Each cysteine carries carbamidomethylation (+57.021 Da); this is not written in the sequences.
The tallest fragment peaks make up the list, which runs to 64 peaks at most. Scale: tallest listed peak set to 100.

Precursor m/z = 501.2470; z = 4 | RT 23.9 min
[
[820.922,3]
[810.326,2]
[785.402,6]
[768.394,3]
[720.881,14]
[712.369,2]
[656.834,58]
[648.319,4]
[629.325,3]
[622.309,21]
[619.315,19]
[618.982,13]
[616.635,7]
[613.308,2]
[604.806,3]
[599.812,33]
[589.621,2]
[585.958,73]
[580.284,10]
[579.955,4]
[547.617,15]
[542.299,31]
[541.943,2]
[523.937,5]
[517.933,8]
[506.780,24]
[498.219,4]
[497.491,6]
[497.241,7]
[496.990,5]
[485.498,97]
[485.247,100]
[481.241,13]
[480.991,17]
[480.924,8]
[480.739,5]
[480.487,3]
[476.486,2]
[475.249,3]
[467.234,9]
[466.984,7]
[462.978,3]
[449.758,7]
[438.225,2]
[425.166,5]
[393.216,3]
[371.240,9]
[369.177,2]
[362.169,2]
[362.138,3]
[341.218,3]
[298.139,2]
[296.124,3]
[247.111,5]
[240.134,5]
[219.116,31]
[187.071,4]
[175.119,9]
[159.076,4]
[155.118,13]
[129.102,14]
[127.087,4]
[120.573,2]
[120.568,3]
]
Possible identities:
  M[Oxidation]VDAEKNDANIREEPVR (0.99)
Chemical formula: C81H136N26O31S
Error: +0.2 ppm
Matched intensity: 78%
Bonds covered: 14 of 16
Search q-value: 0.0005
Protein: Condensin complex subunit 1 (dpy-28, Q9U2M1)
Position in protein: 1055-1071
Precursor neutral mass: 2000.959 Da
Peaks accounted for:
[
[820.922,3] <y14(2+)>
[810.326,2] <none>
[785.402,6] <y13(2+)>
[768.394,3] <y6-17>
[720.881,14] <y12(2+)>
[712.369,2] <y12-17(2+)>
[656.834,58] <y11(2+)>
[648.319,4] <y11-17(2+)>
[629.325,3] <y5>
[622.309,21] <none>
[619.315,19] <y16(3+) isotope>
[618.982,13] <y16(3+)>
[616.635,7] <none>
[613.308,2] <none>
[604.806,3] <none>
[599.812,33] <y10(2+)>
[589.621,2] <none>
[585.958,73] <y15(3+)>
[580.284,10] <none>
[579.955,4] <none>
[547.617,15] <y14(3+)>
[542.299,31] <y9(2+)>
[541.943,2] <none>
[523.937,5] <y13(3+)>
[517.933,8] <none>
[506.780,24] <y8(2+)>
[498.219,4] <b5-64>
[497.491,6] <precursor-17(4+) 2nd isotope>
[497.241,7] <precursor-17(4+) isotope>
[496.990,5] <precursor-17(4+)>
[485.498,97] <precursor-64(4+) isotope>
[485.247,100] <precursor-64(4+)>
[481.241,13] <none>
[480.991,17] <none>
[480.924,8] <y12(3+)>
[480.739,5] <none>
[480.487,3] <none>
[476.486,2] <none>
[475.249,3] <none>
[467.234,9] <none>
[466.984,7] <none>
[462.978,3] <none>
[449.758,7] <y7(2+)>
[438.225,2] <y11(3+)>
[425.166,5] <none>
[393.216,3] <y6(2+)>
[371.240,9] <y3>
[369.177,2] <b4-64>
[362.169,2] <none>
[362.138,3] <b3>
[341.218,3] <none>
[298.139,2] <b3-64>
[296.124,3] <none>
[247.111,5] <b2>
[240.134,5] <none>
[219.116,31] <a2>
[187.071,4] <internal-DA>
[175.119,9] <y1>
[159.076,4] <internal-DA-28>
[155.118,13] <none>
[129.102,14] <none>
[127.087,4] <none>
[120.573,2] <none>
[120.568,3] <none>
]

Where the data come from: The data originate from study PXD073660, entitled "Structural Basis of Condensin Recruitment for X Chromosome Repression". The sample was sourced from Caenorhabditis elegans. Recombinant proteins cross-linked with 0.5 mM BS3, cross-linked bands excised from SDS-PAGE, in-gel trypsin digest; Vanquish Neo with 50 cm µPAC Neo column, 60 min gradient; Orbitrap Ascend DDA, stepped HCD. Sample details: treatment: BS3 cross-linking; dose: 0.5 mM BS3; extract: in-gel trypsin digest of cross-linked bands. Digest: trypsin. Tandem mass spectra were obtained on Orbitrap Ascend.